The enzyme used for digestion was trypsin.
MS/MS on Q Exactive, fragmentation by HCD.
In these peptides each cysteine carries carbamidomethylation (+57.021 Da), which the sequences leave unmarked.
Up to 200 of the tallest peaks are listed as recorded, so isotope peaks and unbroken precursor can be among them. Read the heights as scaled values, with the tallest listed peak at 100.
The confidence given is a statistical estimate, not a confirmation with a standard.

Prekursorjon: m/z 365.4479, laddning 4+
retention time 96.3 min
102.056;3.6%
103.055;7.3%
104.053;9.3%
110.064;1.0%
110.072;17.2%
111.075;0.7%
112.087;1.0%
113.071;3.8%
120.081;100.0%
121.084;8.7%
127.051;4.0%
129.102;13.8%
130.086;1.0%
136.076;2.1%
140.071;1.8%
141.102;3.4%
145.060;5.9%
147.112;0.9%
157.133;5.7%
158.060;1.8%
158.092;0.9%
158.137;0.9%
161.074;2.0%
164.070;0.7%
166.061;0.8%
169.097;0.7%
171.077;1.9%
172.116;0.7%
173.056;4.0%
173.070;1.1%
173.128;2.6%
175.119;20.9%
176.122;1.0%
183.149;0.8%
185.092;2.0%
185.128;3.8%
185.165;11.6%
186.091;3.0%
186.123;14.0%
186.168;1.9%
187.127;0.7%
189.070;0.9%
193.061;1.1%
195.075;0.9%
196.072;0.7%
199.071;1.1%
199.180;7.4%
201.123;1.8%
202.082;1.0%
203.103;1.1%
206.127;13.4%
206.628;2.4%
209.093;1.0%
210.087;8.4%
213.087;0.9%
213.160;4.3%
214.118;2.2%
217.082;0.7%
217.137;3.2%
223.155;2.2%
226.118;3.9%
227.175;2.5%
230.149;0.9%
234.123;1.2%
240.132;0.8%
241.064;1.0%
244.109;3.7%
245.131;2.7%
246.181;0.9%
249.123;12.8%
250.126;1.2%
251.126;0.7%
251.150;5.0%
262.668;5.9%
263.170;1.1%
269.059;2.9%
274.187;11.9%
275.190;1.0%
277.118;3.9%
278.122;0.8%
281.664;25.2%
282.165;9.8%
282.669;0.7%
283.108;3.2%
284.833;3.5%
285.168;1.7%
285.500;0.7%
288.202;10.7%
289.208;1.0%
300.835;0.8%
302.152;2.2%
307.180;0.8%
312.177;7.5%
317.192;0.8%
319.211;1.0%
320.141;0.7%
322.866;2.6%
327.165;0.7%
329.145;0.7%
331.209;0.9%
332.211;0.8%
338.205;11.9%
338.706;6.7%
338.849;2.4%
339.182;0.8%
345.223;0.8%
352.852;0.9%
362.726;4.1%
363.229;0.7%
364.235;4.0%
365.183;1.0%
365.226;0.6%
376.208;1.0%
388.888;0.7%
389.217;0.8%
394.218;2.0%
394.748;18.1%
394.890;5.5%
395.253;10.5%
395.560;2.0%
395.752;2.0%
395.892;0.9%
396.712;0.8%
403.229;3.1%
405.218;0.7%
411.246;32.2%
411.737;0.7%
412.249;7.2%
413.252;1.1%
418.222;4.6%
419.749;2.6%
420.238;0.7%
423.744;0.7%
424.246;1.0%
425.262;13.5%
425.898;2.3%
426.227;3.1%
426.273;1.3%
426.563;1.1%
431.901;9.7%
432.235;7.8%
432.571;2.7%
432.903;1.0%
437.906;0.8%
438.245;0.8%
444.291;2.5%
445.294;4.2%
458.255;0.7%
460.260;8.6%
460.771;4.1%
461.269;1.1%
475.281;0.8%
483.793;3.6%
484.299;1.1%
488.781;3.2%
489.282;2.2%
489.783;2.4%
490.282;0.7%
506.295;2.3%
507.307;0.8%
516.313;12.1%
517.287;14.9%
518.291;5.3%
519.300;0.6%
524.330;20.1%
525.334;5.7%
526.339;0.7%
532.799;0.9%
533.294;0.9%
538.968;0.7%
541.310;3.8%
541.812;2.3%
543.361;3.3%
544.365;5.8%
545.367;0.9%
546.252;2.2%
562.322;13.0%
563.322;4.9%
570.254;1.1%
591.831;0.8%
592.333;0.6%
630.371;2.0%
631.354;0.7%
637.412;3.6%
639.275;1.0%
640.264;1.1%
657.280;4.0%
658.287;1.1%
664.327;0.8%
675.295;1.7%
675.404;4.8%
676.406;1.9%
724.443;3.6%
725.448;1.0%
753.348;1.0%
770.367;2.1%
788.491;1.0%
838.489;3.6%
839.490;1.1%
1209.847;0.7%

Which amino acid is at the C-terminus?
The residue is arginine (R).

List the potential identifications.
FETDKNSLLHVR
Posterior probability: 99%
Next best: -

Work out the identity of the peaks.
175.12 y1 | 274.19 y2 | 411.25 y3 | 206.13 y3++ | 524.33 y4 | 262.67 y4++ | 637.41 y5 | 319.21 y5++ | 724.44 y6 | 362.73 y6++ | 838.49 y7 | 419.75 y7++ | 483.79 y8++ | 322.87 y8+++ | 541.31 y9++ | 591.83 y10++ | 394.89 y10+++ | 437.91 y11+++ | 277.12 b2 | 158.09 y1-NH3 | 394.22 y3-NH3 | 507.31 y4-NH3 | 475.28 y8-NH3++ | 532.80 y9-NH3++ | 249.12 a2 | 173.13 internal SL-CO | 199.07 internal TD-H2O | 199.18 internal LL-CO | 201.12 internal SL | 202.08 internal NS | 217.08 internal TD | 223.16 internal LH-CO | 227.18 internal LL | 251.15 internal LH | 364.24 internal LLH | 102.06 Imm-E | 110.07 Imm-H | 112.09 Imm-R-NH3 | 120.08 Imm-F | 111.08 Imm-H 13C | 121.08 Imm-F 13C | 176.12 y1 13C | 206.63 y3++ 13C | 250.13 a2 13C | 263.17 y4++ 13C | 275.19 y2 13C | 278.12 b2 13C | 363.23 y6++ 13C | 412.25 y3 13C | 413.25 y3 13C2 | 484.30 y8++ 13C | 525.33 y4 13C | 526.34 y4 13C2 | 541.81 y9++ 13C | 592.33 y10++ 13C | 725.45 y6 13C | 839.49 y7 13C

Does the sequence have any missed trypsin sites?
Yes; the enzyme missed 1, after K5.

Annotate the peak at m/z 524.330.
mz=524.330; ion=y4; description=the last 4 residues (LHVR), charge 1+

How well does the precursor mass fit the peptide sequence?
Referenced to the computed m/z of 365.4479, the error is -0.1 ppm.

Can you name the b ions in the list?
b2.